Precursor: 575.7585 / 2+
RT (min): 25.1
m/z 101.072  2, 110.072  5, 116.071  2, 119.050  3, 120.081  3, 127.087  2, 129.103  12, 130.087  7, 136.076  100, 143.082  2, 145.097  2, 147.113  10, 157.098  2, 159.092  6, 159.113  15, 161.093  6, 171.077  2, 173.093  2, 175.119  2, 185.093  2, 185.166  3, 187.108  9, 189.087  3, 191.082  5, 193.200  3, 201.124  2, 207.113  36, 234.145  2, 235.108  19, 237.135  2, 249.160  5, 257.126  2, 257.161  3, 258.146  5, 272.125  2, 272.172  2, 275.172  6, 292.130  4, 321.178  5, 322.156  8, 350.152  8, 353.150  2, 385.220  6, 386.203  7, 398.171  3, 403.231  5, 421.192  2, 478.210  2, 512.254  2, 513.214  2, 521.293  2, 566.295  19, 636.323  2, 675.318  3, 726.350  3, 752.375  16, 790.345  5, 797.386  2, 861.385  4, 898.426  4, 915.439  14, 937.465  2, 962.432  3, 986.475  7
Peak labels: [(147.113, "y1"), (275.172, "y2"), (403.231, "y3"), (566.295, "y4"), (752.375, "y5"), (915.439, "y6"), (986.475, "y7"), (235.108, "b2"), (398.171, "b3"), (129.103, "y1-H2O"), (130.087, "y1-NH3"), (257.161, "y2-H2O"), (258.146, "y2-NH3"), (385.220, "y3-H2O"), (386.203, "y3-NH3"), (207.113, "a2"), (257.126, "int(QQ)"), (292.130, "int(YQ)"), (322.156, "int(YW-CO)"), (350.152, "int(YW)"), (478.210, "int(WYQ)"), (513.214, "int(YWY)"), (101.072, "imm Q"), (136.076, "imm Y"), (159.092, "imm W")]
Proposed peptides: {"YAYWYQQK isolated at M+1": "good, 90%"}
PTMs: none; Elemental formula: C57H72N12O14; Monoisotopic mass: 1148.5291 Da; Intensity explained: 71%; Neutral mass: 1149.502 Da (M+1 peak)

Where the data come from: Derived from Homo sapiens. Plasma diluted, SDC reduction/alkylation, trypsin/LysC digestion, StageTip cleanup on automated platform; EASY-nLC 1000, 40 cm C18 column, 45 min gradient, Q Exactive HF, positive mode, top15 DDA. Experimental condition: material: blood plasma; clinical group: obesity; extract: undepleted plasma digest. Cleavage enzyme: trypsin. The experiment used HCD for fragmentation.